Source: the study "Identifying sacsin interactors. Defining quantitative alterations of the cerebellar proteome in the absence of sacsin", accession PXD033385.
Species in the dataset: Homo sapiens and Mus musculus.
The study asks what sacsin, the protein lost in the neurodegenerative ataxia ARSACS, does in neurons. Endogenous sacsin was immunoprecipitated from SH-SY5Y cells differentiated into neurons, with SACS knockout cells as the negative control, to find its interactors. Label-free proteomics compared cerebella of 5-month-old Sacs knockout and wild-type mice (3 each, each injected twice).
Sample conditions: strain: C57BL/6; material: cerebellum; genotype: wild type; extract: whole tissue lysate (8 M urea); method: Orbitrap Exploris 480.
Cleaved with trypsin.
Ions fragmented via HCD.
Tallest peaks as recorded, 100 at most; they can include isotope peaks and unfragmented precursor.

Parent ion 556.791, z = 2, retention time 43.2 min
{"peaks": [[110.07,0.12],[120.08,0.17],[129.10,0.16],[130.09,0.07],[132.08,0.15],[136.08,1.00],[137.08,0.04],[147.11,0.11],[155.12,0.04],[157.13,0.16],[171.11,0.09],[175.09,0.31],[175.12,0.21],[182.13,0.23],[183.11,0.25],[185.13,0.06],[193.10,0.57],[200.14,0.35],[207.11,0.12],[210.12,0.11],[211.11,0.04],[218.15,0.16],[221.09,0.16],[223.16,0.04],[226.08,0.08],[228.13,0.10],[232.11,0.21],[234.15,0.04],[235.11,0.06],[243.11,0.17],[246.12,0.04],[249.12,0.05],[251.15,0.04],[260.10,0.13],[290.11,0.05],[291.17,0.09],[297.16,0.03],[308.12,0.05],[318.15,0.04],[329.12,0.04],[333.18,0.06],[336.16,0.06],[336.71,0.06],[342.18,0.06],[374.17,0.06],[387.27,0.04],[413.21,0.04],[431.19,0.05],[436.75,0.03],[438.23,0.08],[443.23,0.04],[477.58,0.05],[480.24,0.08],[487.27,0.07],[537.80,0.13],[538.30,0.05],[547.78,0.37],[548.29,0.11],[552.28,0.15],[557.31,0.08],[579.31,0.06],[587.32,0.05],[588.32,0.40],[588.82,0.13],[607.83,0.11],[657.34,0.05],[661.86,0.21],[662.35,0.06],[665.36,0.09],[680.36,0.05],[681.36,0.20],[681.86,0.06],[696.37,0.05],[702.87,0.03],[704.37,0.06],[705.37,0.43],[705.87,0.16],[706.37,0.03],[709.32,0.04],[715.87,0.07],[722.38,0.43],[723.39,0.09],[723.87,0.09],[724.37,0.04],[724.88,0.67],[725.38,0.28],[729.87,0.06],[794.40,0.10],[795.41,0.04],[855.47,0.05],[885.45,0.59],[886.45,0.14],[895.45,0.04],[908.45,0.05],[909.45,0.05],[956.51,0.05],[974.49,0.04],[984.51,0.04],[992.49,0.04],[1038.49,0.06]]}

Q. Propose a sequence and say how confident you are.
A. QVYGLNFGSK
Reliability: 0.99
Lower-ranked matches: none

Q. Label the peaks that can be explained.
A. 120.08: imm. F, 129.10: y1-H2O, 130.09: y1-NH3, 136.08: imm. Y, 137.08: imm. Y iso1, 147.11: y1, 200.14: a2, 210.12: b2-H2O, 211.11: b2-NH3, 228.13: b2, 234.15: y2, 291.17: y3, 374.17: b3-NH3, 431.19: b4-NH3, 438.23: y4, 443.23: y8++, 547.78: precursor-H2O++, 548.29: precursor-H2O++ iso1, 552.28: y5, 665.36: y6, 704.37: y7-H2O, 722.38: y7, 723.39: y7 iso1, 885.45: y8, 886.45: y8 iso1, 984.51: y9

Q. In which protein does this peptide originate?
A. Protein enabled homolog (ENAH, Q8N8S7, Homo sapiens), residues 85 to 94; number of other genes with the same peptide: 1.

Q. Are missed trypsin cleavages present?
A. Count: 0.

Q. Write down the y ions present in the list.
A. y1, y2, y3, y4, y5, y6, y7, y8 and y9.

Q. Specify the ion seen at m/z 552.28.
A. Assignment for m/z 552.28: y5, i.e. the last 5 residues (NFGSK), charge 1+.